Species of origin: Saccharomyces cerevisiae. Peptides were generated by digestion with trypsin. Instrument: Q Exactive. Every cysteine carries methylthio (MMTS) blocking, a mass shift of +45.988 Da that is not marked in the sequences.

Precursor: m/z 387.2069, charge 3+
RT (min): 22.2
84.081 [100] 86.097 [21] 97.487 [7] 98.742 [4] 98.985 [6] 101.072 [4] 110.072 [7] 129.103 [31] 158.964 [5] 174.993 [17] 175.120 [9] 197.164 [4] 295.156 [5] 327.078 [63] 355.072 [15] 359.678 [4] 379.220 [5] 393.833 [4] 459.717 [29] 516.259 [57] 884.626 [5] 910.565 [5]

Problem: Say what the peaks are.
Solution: {"immonium K-NH3": 84.081, "immonium L/I": 86.097, "y1": 175.120, "y4(2+)": 295.156, "y5(2+)": 359.678, "y7(2+)": 459.717, "y8(2+)": 516.259}

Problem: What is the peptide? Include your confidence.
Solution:
#1 KLAEEERER 0.99

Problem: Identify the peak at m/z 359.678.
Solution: The peak at m/z 359.678 belongs to y5(2+), i.e. the last 5 residues (EERER), charge 2+.

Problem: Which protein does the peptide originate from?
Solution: UBX domain-containing protein 7 (UBX7, P38349), residues 163 to 171.

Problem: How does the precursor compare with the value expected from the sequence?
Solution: Against the calculated m/z of 387.2070, the error is -0.4 ppm.